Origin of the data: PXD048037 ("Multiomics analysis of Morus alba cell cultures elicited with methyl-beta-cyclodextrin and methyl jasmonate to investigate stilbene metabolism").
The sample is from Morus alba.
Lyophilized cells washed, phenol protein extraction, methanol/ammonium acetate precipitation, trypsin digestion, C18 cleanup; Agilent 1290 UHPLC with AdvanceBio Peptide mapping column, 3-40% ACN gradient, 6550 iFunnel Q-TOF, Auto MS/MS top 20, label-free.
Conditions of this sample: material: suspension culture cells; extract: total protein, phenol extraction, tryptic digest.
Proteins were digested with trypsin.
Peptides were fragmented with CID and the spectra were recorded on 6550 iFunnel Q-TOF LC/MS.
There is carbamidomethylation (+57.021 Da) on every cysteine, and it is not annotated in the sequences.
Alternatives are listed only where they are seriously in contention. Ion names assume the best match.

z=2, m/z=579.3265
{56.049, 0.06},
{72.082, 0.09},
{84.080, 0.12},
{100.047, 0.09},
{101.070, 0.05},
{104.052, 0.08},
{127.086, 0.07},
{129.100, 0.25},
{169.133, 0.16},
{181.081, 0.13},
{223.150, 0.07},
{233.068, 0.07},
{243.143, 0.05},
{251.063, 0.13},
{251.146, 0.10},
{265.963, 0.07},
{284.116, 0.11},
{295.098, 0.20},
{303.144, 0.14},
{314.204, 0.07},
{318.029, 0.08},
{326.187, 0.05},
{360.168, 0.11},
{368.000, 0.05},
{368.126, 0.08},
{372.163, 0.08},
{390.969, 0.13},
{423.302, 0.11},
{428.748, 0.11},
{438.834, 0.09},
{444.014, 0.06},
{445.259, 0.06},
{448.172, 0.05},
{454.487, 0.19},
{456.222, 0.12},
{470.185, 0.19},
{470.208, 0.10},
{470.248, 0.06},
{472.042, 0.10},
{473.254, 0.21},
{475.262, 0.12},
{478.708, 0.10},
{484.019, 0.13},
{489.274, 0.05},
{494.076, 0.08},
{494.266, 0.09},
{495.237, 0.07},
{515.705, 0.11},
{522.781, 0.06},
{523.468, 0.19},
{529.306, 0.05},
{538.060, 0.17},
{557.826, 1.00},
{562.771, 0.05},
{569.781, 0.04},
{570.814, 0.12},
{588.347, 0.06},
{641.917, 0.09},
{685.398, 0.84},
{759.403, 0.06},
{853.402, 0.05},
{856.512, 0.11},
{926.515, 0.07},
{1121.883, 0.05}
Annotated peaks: 489.274 [y5], 588.347 [y6 +V], 685.398 [y7 +P], 856.512 [y8 +K[+43.0058]], 428.748 [y8 2+], 494.266 [y9 2+ +M], 522.781 [y10 2+ +G], 473.254 [b4], 926.515 [b9], 456.222 [b4-NH3], 326.187 [b6-H2O 2+], 445.259 [a4], 570.814 [parent-NH3 2+], 360.168 [int(GMK[+43.0058])], 72.082 [imm(V)], 104.052 [imm(M)]
Putative peptide: LGMK[+43.0058]PVTGVGR (0.90)
Modifications: carbamylation on K4
Formula: C49H88N16O14S
Share of listed intensity explained: 28%
Bonds covered: 7 of 10
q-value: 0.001
Measured neutral mass: 1156.638 Da